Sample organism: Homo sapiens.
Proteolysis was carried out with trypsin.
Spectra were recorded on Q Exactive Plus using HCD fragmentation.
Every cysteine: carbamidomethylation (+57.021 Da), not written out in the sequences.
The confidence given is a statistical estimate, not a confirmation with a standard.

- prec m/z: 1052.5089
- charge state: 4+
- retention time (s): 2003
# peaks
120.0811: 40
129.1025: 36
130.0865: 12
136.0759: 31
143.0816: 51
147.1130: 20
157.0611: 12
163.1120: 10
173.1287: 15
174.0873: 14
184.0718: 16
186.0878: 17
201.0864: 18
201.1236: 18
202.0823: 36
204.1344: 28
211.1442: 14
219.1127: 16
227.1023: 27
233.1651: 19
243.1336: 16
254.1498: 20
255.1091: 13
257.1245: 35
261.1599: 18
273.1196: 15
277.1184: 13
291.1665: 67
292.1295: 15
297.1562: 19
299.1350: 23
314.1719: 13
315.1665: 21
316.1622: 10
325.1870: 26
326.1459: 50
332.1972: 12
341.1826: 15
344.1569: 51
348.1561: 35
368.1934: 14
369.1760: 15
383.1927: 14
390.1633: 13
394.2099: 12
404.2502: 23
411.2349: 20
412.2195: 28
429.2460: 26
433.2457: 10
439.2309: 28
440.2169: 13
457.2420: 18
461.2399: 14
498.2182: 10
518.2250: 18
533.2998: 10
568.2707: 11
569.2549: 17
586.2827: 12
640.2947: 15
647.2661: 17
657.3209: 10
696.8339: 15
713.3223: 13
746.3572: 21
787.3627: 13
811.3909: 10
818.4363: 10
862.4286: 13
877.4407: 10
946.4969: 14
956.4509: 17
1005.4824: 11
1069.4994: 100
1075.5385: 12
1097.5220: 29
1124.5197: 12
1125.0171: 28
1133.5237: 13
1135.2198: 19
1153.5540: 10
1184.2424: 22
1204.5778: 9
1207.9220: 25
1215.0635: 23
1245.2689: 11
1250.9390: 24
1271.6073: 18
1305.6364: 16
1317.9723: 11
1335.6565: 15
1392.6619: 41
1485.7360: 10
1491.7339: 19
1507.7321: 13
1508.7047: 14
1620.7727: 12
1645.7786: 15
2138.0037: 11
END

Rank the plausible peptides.
* AANSLEAFIFETQDKLYQPEYQEVSTEEQREEISGK (confidence 0.99)

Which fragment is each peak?
| m/z | ion |
|---|---|
| 147.1130 | y1+ |
| 204.1344 | y2+ |
| 291.1665 | y3+ |
| 404.2502 | y4+ |
| 533.2998 | y5+ |
| 818.4363 | y7+ |
| 946.4969 | y8+ |
| 1075.5385 | y9+ |
| 1204.5778 | y10+ |
| 1305.6364 | y11+ |
| 1392.6619 | y12+ |
| 696.8339 | y12++ |
| 1491.7339 | y13+ |
| 1620.7727 | y14+ |
| 956.4509 | y16++ |
| 2138.0037 | y18+ |
| 1069.4994 | y18++ |
| 1133.5237 | y19++ |
| 1215.0635 | y20++ |
| 1271.6073 | y21++ |
| 1335.6565 | y22++ |
| 1507.7321 | y25++ |
| 1005.4824 | y25+++ |
| 1645.7786 | y27++ |
| 1097.5220 | y27+++ |
| 1135.2198 | y28+++ |
| 1184.2424 | y29+++ |
| 1207.9220 | y30+++ |
| 1250.9390 | y31+++ |
| 143.0816 | b2+ |
| 257.1245 | b3+ |
| 344.1569 | b4+ |
| 457.2420 | b5+ |
| 586.2827 | b6+ |
| 657.3209 | b7+ |
| 129.1025 | y1-H2O+ |
| 130.0865 | y1-NH3+ |
| 1124.5197 | y19-H2O++ |
| 1125.0171 | y19-NH3++ |
| 326.1459 | b4-H2O+ |
| 439.2309 | b5-H2O+ |
| 440.2169 | b5-NH3+ |
| 568.2707 | b6-H2O+ |
| 569.2549 | b6-NH3+ |
| 640.2947 | b7-NH3+ |
| 787.3627 | b8-NH3+ |
| 316.1622 | a4+ |
| 429.2460 | a5+ |
| 173.1287 | int. SL-CO |
| 174.0873 | int. NS-CO |
| 184.0718 | int. NS-H2O |
| 186.0878 | int. AN |
| 201.0864 | int. EA |
| 201.1236 | int. SL |
| 202.0823 | int. NS |
| 219.1127 | int. AF |
| 227.1023 | int. PE |
| 233.1651 | int. FI-CO |
| 243.1336 | int. LE |
| 255.1091 | int. ANS-H2O |
| 261.1599 | int. FI |
| 273.1196 | int. ANS |
| 277.1184 | int. FE |
| 292.1295 | int. YQ |
| 297.1562 | int. NSL-H2O |
| 314.1719 | int. LEA |
| 315.1665 | int. NSL |
| 332.1972 | int. AFI |
| 348.1561 | int. EAF |
| 390.1633 | int. PEY |
| 461.2399 | int. LEAF |
| 518.2250 | int. YQPE |
| 647.2661 | int. PEYQE |
| 120.0811 | immonium F |
| 136.0759 | immonium Y |

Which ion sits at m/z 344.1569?
The peak at m/z 344.1569 is b4+: the first 4 residues (AANS), charge 1+.

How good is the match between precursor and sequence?
Error +3.5 ppm vs. calculated m/z 1052.5052.

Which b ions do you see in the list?
b2, b3, b4, b5, b6 and b7.

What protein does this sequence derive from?
Hypoxia up-regulated protein 1 (HYOU1, Q9Y4L1), residues 739 to 774.